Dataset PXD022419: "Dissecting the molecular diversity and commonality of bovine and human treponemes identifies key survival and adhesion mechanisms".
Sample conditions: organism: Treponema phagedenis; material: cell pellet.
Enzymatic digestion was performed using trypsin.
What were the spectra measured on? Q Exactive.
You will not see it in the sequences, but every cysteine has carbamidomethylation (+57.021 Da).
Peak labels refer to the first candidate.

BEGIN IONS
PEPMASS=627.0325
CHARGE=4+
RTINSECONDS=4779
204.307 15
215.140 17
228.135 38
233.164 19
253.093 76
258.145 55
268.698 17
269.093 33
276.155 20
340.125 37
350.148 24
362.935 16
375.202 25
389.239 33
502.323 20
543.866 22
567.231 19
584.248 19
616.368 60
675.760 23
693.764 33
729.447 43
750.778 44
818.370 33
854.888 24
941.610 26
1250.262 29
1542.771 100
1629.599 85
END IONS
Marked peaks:
y2	276.155
y3	389.239
y4	502.323
y5	616.368
y6	729.447
y12(2+)	818.370
b2	253.093
b3	340.125
b5	584.248
b11(2+)	693.764
b12(2+)	750.778
b13	1629.599
y2-H2O	258.145
int. IN	228.135
int. WY	350.148
int. FIN	375.202
Potential peptides: {"DHSPFSQAWYENEFINLIEK with a calcium ion in place of two protons (+37.947 Da) (unlocalised)": 0.90}
Precursor neutral mass: 2504.101 Da